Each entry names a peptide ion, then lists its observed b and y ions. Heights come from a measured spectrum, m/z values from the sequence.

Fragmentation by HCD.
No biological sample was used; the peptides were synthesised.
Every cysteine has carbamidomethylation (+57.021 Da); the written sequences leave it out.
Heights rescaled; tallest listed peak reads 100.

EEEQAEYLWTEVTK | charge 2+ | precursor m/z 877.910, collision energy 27
147.113 <8> y1
248.160 <26> y2
259.092 <28> b2
347.229 <19> y3
388.135 <16> b3
476.271 <23> y4
577.319 <58> y5
587.231 <21> b5
684.346 <2> y11^2
716.273 <11> b6
748.867 <2> y12^2
763.398 <96> y6
876.483 <77> y7
879.337 <10> b7
992.421 <8> b8
1039.546 <100> y8
1168.589 <90> y9
1178.500 <3> b9
1239.626 <93> y10
1367.684 <23> y11
1496.727 <15> y12

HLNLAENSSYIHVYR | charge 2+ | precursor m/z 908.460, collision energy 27
175.119 <15> y1
251.150 <99> b2
338.182 <20> y2
365.193 <21> b3
478.277 <39> b4
549.314 <29> b5
574.310 <35> y4
678.357 <18> b6
687.394 <14> y5
783.389 <24> y13^2
839.931 <20> y14^2
850.457 <12> y6
1024.521 <19> y8
1138.564 <29> y9
1242.611 <22> b11
1267.607 <52> y10
1338.644 <58> y11
1379.670 <11> b12
1451.728 <29> y12
1565.771 <100> y13
1678.855 <10> y14

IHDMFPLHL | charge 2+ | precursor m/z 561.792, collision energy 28
132.102 <7> y1
251.150 <62> b2
269.161 <44> y2
366.177 <16> b3
479.298 <34> y4
496.245 <22> b8^2
497.218 <9> b4
505.250 <100> y8^2
626.366 <12> y5
644.286 <15> b5
741.339 <26> b6
757.407 <15> y6
854.423 <35> b7
872.433 <78> y7
1009.492 <5> y8

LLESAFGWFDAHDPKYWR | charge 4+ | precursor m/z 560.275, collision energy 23
227.175 <34> b2
356.218 <5> b3
375.208 <100> y5^2
443.250 <2> b4
445.547 <2> y10^3
501.251 <2> y7^2
507.574 <4> y11^3
514.287 <4> b5
524.262 <4> y3
526.581 <7> y12^3
536.770 <3> y8^2
575.604 <9> y13^3
594.283 <15> y9^2
599.283 <7> y14^3
628.294 <26> y15^3
652.357 <2> y4
661.356 <2> b6
667.817 <30> y10^2
671.308 <97> y16^3
709.002 <30> y17^3
718.377 <4> b7
745.341 <15> b13^2
749.409 <3> y5
760.857 <9> y11^2
789.368 <23> y12^2
862.902 <13> y13^2
898.421 <5> y14^2
904.456 <2> b8
941.937 <7> y15^2

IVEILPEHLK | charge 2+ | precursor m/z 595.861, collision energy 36
147.113 <4> y1
213.160 <54> b2
260.197 <4> y2
312.179 <6> y5^2
342.202 <40> b3
368.721 <2> y6^2
397.256 <30> y3
455.286 <6> b4
526.298 <5> y4
623.351 <100> y5
736.435 <34> y6
849.519 <20> y7
931.525 <1> b8
978.562 <39> y8
1077.630 <8> y9

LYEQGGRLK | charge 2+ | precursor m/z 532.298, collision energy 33
147.113 <10> y1
260.197 <3> y2
277.155 <33> b2
329.703 <4> y6^2
394.225 <12> y7^2
406.197 <6> b3
473.319 <6> y4
475.756 <30> y8^2
530.341 <50> y5
658.399 <56> y6
787.442 <100> y7
804.400 <4> b7
950.505 <24> y8

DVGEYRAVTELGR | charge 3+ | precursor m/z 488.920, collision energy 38
175.119 <9> y1
215.103 <7> b2
232.140 <4> y2
272.124 <2> b3
345.224 <14> y3
451.264 <2> y8^2
474.267 <4> y4
532.796 <41> y9^2
575.315 <13> y5
597.317 <5> y10^2
625.828 <100> y11^2
674.383 <6> y6
745.420 <11> y7

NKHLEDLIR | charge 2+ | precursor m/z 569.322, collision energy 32
175.119 <14> y1
243.145 <18> b2
288.203 <2> y2
380.204 <7> b3
401.287 <21> y3
448.253 <100> y7^2
493.288 <5> b4
512.301 <11> y8^2
516.314 <10> y4
622.331 <2> b5
645.357 <34> y5
737.358 <4> b6
758.441 <72> y6
850.442 <1> b7
895.500 <86> y7
963.526 <1> b8

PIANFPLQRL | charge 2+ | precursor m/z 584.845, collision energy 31
211.144 <26> b2
282.181 <11> b3
288.203 <3> y2
313.703 <1> y5^2
387.237 <1> y6^2
396.224 <10> b4
416.262 <2> y3
529.346 <2> y4
543.293 <6> b5
626.398 <52> y5
773.467 <19> y6
887.510 <29> y7
958.547 <100> y8
1071.631 <15> y9

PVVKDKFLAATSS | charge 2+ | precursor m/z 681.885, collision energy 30
106.050 <4> y1
193.082 <38> y2
197.128 <100> b2
294.130 <21> y3
296.197 <34> b3
365.167 <7> y4
407.745 <2> b7^2
424.292 <7> b4
436.204 <6> y5
464.287 <7> b8^2
499.805 <22> b9^2
535.324 <39> b10^2
539.319 <9> b5
549.288 <4> y6
583.824 <11> y11^2
585.848 <56> b11^2
629.364 <28> b12^2
633.359 <7> y12^2
667.414 <7> b6
814.482 <11> b7
824.451 <4> y8
927.566 <23> b8
939.478 <13> y9
998.603 <24> b9
1067.573 <21> y10
1069.641 <26> b10
1166.642 <28> y11
1170.688 <9> b11